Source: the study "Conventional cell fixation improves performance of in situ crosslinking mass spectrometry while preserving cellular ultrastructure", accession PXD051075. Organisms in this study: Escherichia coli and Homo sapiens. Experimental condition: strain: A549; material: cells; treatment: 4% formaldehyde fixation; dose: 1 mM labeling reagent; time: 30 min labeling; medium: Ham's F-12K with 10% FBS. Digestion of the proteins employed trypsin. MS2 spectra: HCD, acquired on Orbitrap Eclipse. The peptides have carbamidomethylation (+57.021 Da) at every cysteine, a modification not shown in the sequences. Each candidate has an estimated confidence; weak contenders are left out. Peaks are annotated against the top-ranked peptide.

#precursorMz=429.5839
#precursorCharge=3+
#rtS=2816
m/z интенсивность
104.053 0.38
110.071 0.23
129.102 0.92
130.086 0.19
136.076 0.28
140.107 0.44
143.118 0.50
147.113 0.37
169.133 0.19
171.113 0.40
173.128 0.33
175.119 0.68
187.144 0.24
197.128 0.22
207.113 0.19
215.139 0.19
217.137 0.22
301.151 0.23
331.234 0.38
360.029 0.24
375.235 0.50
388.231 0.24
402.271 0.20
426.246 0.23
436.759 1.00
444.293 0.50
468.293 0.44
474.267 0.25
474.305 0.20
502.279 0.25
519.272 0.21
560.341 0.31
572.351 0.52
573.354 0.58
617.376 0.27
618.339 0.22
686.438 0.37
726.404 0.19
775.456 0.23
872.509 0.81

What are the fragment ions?
147.11	y1 +K
331.23	y2 +K(prop)
468.29	y3 +H
775.46	y6 +GHI
388.23	y6++
872.51	y7 +P
436.76	y7++
502.28	y8++ +M
171.11	b2 +IG
129.10	y1-H2O
130.09	y1-NH3
143.12	a2
726.40	int PGHIHK(prop)
104.05	M immonium
110.07	H immonium

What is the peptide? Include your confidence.
- IGIMPGHIHK(prop)K 90%

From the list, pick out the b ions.
b2.

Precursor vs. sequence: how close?
The theoretical m/z is 429.5849, which gives an error of -2.3 ppm.